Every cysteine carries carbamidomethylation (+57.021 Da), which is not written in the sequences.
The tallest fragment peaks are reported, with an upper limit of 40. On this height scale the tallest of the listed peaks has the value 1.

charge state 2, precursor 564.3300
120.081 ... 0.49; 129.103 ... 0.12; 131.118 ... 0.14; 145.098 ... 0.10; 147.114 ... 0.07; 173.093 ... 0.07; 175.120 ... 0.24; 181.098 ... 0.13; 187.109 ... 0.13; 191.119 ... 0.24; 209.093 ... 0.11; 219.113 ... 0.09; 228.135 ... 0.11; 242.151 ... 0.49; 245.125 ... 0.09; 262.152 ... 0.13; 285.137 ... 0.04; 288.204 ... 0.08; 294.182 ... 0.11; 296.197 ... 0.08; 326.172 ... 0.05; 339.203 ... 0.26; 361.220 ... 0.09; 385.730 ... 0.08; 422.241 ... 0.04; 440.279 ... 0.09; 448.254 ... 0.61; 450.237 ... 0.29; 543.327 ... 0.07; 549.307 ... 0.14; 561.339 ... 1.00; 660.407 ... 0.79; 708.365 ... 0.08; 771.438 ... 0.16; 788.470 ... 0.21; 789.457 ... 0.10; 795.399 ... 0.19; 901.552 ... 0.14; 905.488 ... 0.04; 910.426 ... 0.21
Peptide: EPLQVLSVSR [99%]
Mods: none; Chemical formula: C49H86N14O16; Theoretical neutral mass: 1126.6346 Da; Precursor error: +9.6 ppm; Backbone bonds with an ion: 8 of 9; Precursor neutral mass: 1126.645 Da; Residues whose order the peaks leave open: E1-P2
Peak assignments: 175.120 (y1 +R) | 262.152 (y2 +S) | 361.220 (y3 +V) | 448.254 (y4 +S) | 561.339 (y5 +L) | 660.407 (y6 +V) | 788.470 (y7 +Q) | 901.552 (y8 +L) | 245.125 (y2-NH3) | 543.327 (y5-H2O) | 771.438 (y7-NH3) | 385.730 (y7-H2O++) | 209.093 (b2-H2O) | 450.237 (b4-H2O) | 549.307 (b5-H2O) | 187.109 (int(SV)) | 228.135 (int(QV)) | 242.151 (int(LQ)) | 339.203 (int(PLQ))

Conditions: The specimen is from Homo sapiens. Spectra were acquired by HCD fragmentation.